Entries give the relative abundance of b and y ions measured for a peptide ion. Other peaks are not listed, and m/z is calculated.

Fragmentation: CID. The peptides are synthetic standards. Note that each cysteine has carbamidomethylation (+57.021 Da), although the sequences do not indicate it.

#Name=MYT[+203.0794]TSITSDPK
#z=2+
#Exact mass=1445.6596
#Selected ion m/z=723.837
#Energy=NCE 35
| Ion m/z | Int. | label |
| ---: | ---: | ---: |
| 244.1656 | 73 | y2 |
| 274.1397 | 3 | y5^2 |
| 295.1111 | 45 | b2 |
| 359.1925 | 19 | y3 |
| 374.1978 | 4 | y7^2 |
| 424.7216 | 1 | y8^2 |
| 446.2245 | 15 | y4 |
| 547.2722 | 57 | y5 |
| 576.7852 | 6 | y9^2 |
| 599.2382 | 40 | b3 |
| 658.3168 | 10 | y10^2 |
| 660.3563 | 31 | y6 |
| 700.2858 | 18 | b4 |
| 747.3883 | 43 | y7 |
| 787.3179 | 1 | b5 |
| 848.4360 | 100 | y8 |
| 900.4019 | 7 | b6 |
| 1001.4496 | 44 | b7 |
| 1088.4816 | 6 | b8 |
| 1152.5630 | 32 | y9 |
| 1203.5085 | 90 | b9 |
| 1300.5613 | 3 | b10 |
| 1315.6263 | 2 | y10 |
$$$$

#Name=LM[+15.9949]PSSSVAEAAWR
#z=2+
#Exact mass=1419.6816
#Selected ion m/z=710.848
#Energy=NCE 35
| Ion m/z | Int. | label |
| ---: | ---: | ---: |
| 261.1267 | 12 | b2 |
| 361.1983 | 3 | y2 |
| 401.7140 | 2 | y7^2 |
| 432.2354 | 3 | y3 |
| 445.2115 | 1 | b4 |
| 503.2725 | 4 | y4 |
| 580.7884 | 49 | y11^2 |
| 619.2756 | 1 | b6 |
| 632.3151 | 4 | y5 |
| 654.3061 | 5 | y12^2 |
| 703.3522 | 6 | y6 |
| 789.3811 | 2 | b8 |
| 802.4206 | 3 | y7 |
| 889.4526 | 4 | y8 |
| 918.4237 | 2 | b9 |
| 976.4847 | 4 | y9 |
| 989.4608 | 3 | b10 |
| 1060.4979 | 2 | b11 |
| 1063.5167 | 1 | y10 |
| 1160.5695 | 100 | y11 |
| 1246.5773 | 2 | b12 |
$$$$

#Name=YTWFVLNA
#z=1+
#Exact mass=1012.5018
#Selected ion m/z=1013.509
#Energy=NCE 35
| Ion m/z | Int. | label |
| ---: | ---: | ---: |
| 416.2504 | 3 | y4 |
| 451.1976 | 3 | b3 |
| 563.3188 | 7 | y5 |
| 598.2660 | 13 | b4 |
| 697.3344 | 47 | b5 |
| 749.3981 | 18 | y6 |
| 810.4185 | 100 | b6 |
| 850.4457 | 4 | y7 |
| 924.4614 | 71 | b7 |
$$$$

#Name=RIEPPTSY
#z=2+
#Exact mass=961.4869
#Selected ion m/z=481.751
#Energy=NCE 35
| Ion m/z | Int. | label |
| ---: | ---: | ---: |
| 182.0812 | 45 | y1 |
| 269.1132 | 50 | y2 |
| 270.1924 | 7 | b2 |
| 297.1739 | 1 | b5^2 |
| 347.6978 | 2 | b6^2 |
| 370.1609 | 1 | y3 |
| 391.2138 | 59 | b7^2 |
| 399.2350 | 100 | b3 |
| 467.2137 | 11 | y4 |
| 496.2878 | 5 | b4 |
| 564.2664 | 69 | y5 |
| 593.3406 | 1 | b5 |
| 693.3090 | 2 | y6 |
| 694.3882 | 65 | b6 |
| 781.4203 | 77 | b7 |
$$$$

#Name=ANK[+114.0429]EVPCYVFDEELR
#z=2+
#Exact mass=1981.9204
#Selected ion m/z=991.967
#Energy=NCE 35
| Ion m/z | Int. | label |
| ---: | ---: | ---: |
| 417.2456 | 1 | y3 |
| 428.2252 | 3 | b3 |
| 538.7451 | 2 | b8^2 |
| 546.2882 | 5 | y4 |
| 557.2678 | 4 | b4 |
| 656.3362 | 30 | b5 |
| 661.3151 | 4 | y5 |
| 808.3835 | 11 | y6 |
| 899.4274 | 5 | y13^2 |
| 907.4520 | 6 | y7 |
| 913.4196 | 2 | b7 |
| 956.4489 | 1 | y14^2 |
| 1070.5153 | 3 | y8 |
| 1076.4829 | 2 | b8 |
| 1175.5514 | 6 | b9 |
| 1230.5459 | 2 | y9 |
| 1322.6198 | 2 | b10 |
| 1327.5988 | 100 | y10 |
| 1426.6671 | 11 | y11 |
| 1437.6467 | 2 | b11 |
| 1555.7097 | 5 | y12 |
| 1695.7319 | 1 | b13 |
| 1808.8159 | 1 | b14 |
$$$$

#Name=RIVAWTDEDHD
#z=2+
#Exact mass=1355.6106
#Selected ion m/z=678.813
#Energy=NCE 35
| Ion m/z | Int. | label |
| ---: | ---: | ---: |
| 270.1924 | 2 | b2 |
| 271.1037 | 22 | y2 |
| 313.6923 | 3 | b5^2 |
| 364.2161 | 4 | b6^2 |
| 369.2609 | 6 | b3 |
| 386.1306 | 13 | y3 |
| 440.2980 | 11 | b4 |
| 459.1672 | 2 | y7^2 |
| 494.6858 | 3 | y8^2 |
| 515.1732 | 28 | y4 |
| 543.7643 | 5 | b9^2 |
| 600.7620 | 21 | y10^2 |
| 612.2938 | 55 | b10^2 |
| 626.3773 | 36 | b5 |
| 630.2002 | 16 | y5 |
| 727.4250 | 8 | b6 |
| 731.2479 | 17 | y6 |
| 842.4519 | 74 | b7 |
| 917.3271 | 10 | y7 |
| 971.4945 | 38 | b8 |
| 988.3643 | 15 | y8 |
| 1086.5215 | 100 | b9 |
| 1087.4327 | 53 | y9 |
| 1200.5167 | 4 | y10 |
$$$$

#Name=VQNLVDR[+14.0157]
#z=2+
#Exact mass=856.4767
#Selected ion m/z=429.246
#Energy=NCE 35
| Ion m/z | Int. | label |
| ---: | ---: | ---: |
| 189.1346 | 5 | y1 |
| 228.1343 | 36 | b2 |
| 304.1616 | 8 | y2 |
| 315.6821 | 1 | y5^2 |
| 342.1772 | 10 | b3 |
| 379.7114 | 12 | y6^2 |
| 403.2299 | 26 | y3 |
| 455.2613 | 10 | b4 |
| 516.3140 | 15 | y4 |
| 554.3297 | 3 | b5 |
| 630.3569 | 100 | y5 |
| 669.3566 | 4 | b6 |
| 758.4155 | 1 | y6 |
$$$$

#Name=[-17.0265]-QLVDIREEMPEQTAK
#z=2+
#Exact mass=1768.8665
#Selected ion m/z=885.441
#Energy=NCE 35
| Ion m/z | Int. | label |
| ---: | ---: | ---: |
| 319.1976 | 2 | y3 |
| 439.2187 | 3 | b4 |
| 447.2562 | 3 | y4 |
| 549.2684 | 1 | b9^2 |
| 609.7928 | 2 | y10^2 |
| 666.3348 | 100 | y11^2 |
| 673.3515 | 17 | y6 |
| 708.4039 | 2 | b6 |
| 723.8483 | 2 | y12^2 |
| 776.8692 | 2 | b13^2 |
| 804.3920 | 9 | y7 |
| 837.4465 | 3 | b7 |
| 933.4346 | 2 | y8 |
| 966.4891 | 16 | b8 |
| 1062.4772 | 3 | y9 |
| 1097.5295 | 43 | b9 |
| 1194.5823 | 1 | b10 |
| 1218.5784 | 1 | y10 |
| 1323.6249 | 13 | b11 |
| 1451.6835 | 6 | b12 |
| 1552.7312 | 3 | b13 |
| 1623.7683 | 5 | b14 |
$$$$

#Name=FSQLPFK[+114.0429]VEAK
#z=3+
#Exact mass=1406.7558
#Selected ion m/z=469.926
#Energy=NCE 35
| Ion m/z | Int. | label |
| ---: | ---: | ---: |
| 147.1128 | 9 | y1 |
| 218.1499 | 82 | y2 |
| 223.6341 | 2 | y4^2 |
| 235.1077 | 28 | b2 |
| 344.7030 | 50 | y5^2 |
| 347.1925 | 62 | y3 |
| 363.1663 | 44 | b3 |
| 418.2372 | 13 | y6^2 |
| 446.2609 | 100 | y4 |
| 476.2504 | 35 | b4 |
| 481.7584 | 6 | b7^2 |
| 523.3057 | 45 | y8^2 |
| 531.2925 | 62 | b8^2 |
| 573.3031 | 30 | b5 |
| 587.3350 | 64 | y9^2 |
| 595.8138 | 26 | b9^2 |
| 630.8510 | 84 | y10^2 |
| 631.3324 | 69 | b10^2 |
| 688.3988 | 48 | y5 |
| 720.3715 | 11 | b6 |
| 835.4672 | 14 | y6 |
| 932.5200 | 29 | y7 |
| 962.5094 | 2 | b7 |
| 1045.6040 | 3 | y8 |
$$$$

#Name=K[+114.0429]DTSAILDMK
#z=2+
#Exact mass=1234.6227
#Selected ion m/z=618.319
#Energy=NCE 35
| Ion m/z | Int. | label |
| ---: | ---: | ---: |
| 278.1533 | 84 | y2 |
| 358.1721 | 47 | b2 |
| 393.1802 | 41 | y3 |
| 422.2322 | 1 | b7^2 |
| 459.2198 | 16 | b3 |
| 479.7456 | 1 | b8^2 |
| 497.2497 | 1 | y9^2 |
| 506.2643 | 66 | y4 |
| 545.2659 | 4 | b9^2 |
| 546.2518 | 12 | b4 |
| 690.3855 | 25 | y6 |
| 730.3730 | 45 | b6 |
| 777.4175 | 37 | y7 |
| 843.4570 | 36 | b7 |
| 878.4652 | 100 | y8 |
| 958.4840 | 85 | b8 |
| 993.4921 | 22 | y9 |
| 1089.5245 | 22 | b9 |
$$$$

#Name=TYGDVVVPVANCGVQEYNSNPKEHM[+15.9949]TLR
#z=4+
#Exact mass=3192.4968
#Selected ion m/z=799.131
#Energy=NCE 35
| Ion m/z | Int. | label |
| ---: | ---: | ---: |
| 265.1183 | 5 | b2 |
| 437.1667 | 5 | b4 |
| 536.2861 | 16 | y4 |
| 635.3035 | 21 | b6 |
| 693.6509 | 5 | y17^3 |
| 734.3719 | 47 | b7 |
| 753.3619 | 5 | y12^2 |
| 817.8832 | 5 | y13^2 |
| 853.7408 | 100 | y22^3 |
| 881.9125 | 47 | y14^2 |
| 886.7636 | 58 | y23^3 |
| 919.7864 | 16 | y24^3 |
| 931.4467 | 5 | y15^2 |
| 958.1287 | 5 | y25^3 |
| 959.9575 | 32 | y16^2 |
| 977.1359 | 53 | y26^3 |
| 1039.9728 | 11 | y17^2 |
| 1096.9943 | 21 | y18^2 |
| 1230.5734 | 74 | y21^2 |
$$$$

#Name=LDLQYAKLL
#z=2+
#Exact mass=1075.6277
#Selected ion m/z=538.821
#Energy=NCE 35
| Ion m/z | Int. | label |
| ---: | ---: | ---: |
| 229.1183 | 21 | b2 |
| 245.1860 | 43 | y2 |
| 342.2024 | 21 | b3 |
| 373.2809 | 43 | y3 |
| 416.7318 | 21 | b7^2 |
| 424.7657 | 57 | y7^2 |
| 444.3181 | 50 | y4 |
| 470.2609 | 43 | b4 |
| 473.2738 | 86 | b8^2 |
| 482.2791 | 14 | y8^2 |
| 607.3813 | 79 | y5 |
| 633.3243 | 21 | b5 |
| 704.3614 | 64 | b6 |
| 735.4399 | 43 | y6 |
| 832.4564 | 71 | b7 |
| 848.5240 | 36 | y7 |
| 945.5404 | 100 | b8 |
| 963.5510 | 14 | y8 |
$$$$

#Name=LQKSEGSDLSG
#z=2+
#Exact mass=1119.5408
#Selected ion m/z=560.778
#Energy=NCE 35
| Ion m/z | Int. | label |
| ---: | ---: | ---: |
| 163.0713 | 8 | y2 |
| 242.1499 | 42 | b2 |
| 276.1554 | 7 | y3 |
| 370.2449 | 8 | b3 |
| 391.1823 | 1 | y4 |
| 423.2036 | 8 | b8^2 |
| 457.2769 | 16 | b4 |
| 478.2144 | 4 | y5 |
| 479.7456 | 44 | b9^2 |
| 504.2356 | 23 | y10^2 |
| 523.2617 | 69 | b10^2 |
| 535.2358 | 22 | y6 |
| 586.3195 | 26 | b5 |
| 643.3409 | 5 | b6 |
| 664.2784 | 7 | y7 |
| 730.3730 | 14 | b7 |
| 751.3104 | 24 | y8 |
| 845.4000 | 22 | b8 |
| 879.4054 | 100 | y9 |
| 958.4840 | 57 | b9 |
| 1007.4640 | 1 | y10 |
$$$$

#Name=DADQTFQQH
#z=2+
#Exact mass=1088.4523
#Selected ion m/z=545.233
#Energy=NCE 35
| Ion m/z | Int. | label |
| ---: | ---: | ---: |
| 156.0768 | 2 | y1 |
| 187.0713 | 10 | b2 |
| 284.1353 | 13 | y2 |
| 302.0983 | 16 | b3 |
| 394.6879 | 25 | y6^2 |
| 412.1939 | 42 | y3 |
| 430.1569 | 22 | b4 |
| 452.2014 | 46 | y7^2 |
| 487.7200 | 26 | y8^2 |
| 531.2045 | 37 | b5 |
| 559.2623 | 60 | y4 |
| 660.3100 | 100 | y5 |
| 678.2729 | 33 | b6 |
| 788.3686 | 23 | y6 |
| 806.3315 | 11 | b7 |
| 903.3955 | 23 | y7 |
| 934.3901 | 8 | b8 |
$$$$